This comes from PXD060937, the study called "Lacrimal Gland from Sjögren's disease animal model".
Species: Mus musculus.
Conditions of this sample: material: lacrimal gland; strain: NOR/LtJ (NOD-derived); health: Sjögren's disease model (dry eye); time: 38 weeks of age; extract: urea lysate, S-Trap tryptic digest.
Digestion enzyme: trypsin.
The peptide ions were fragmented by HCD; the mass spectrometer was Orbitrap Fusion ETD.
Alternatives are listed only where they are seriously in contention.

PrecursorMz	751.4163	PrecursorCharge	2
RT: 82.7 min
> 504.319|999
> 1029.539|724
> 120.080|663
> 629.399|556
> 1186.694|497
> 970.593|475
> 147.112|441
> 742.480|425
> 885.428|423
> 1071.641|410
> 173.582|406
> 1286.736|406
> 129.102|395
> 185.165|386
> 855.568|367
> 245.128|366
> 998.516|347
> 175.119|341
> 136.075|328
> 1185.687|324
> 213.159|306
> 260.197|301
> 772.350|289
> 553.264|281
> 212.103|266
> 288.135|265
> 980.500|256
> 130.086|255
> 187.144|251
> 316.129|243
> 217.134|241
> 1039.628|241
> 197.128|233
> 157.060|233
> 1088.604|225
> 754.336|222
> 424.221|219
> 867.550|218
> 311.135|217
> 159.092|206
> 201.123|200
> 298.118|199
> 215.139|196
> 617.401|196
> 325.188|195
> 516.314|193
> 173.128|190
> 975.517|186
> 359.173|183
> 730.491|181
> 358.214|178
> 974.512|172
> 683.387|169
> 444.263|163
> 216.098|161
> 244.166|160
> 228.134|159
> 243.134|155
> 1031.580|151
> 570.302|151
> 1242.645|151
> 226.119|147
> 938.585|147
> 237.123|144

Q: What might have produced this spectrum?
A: EWFTAHIIPFLK (confidence 99%)

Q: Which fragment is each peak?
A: F immonium = 120.08 | y1-H2O = 129.10 | y1-NH3 = 130.09 | y1 = 147.11 | W immonium = 159.09 | y2 = 260.20 | a2 = 288.14 | b2-H2O = 298.12 | b2 = 316.13 | IPF internal = 358.21 | y4 = 504.32 | y5 = 617.40 | y6 = 730.49 | b6-H2O = 754.34 | b6 = 772.35 | y7 = 867.55 | b7 = 885.43 | y8 = 938.59 | b8-H2O = 980.50 | b8 = 998.52 | y9 = 1039.63 | y10 = 1186.69 | b10 = 1242.65
Probable co-eluting peptide: LTTNTDLILEVLR/2 at m/z 750.94, with y1 = 175.12 | b2 = 215.14 | y4 = 516.31 | y5 = 629.40 | y6 = 742.48 | y7 = 855.57 | y8 = 970.59 | y9 = 1071.64 | y10 = 1185.69 | y11 = 1286.74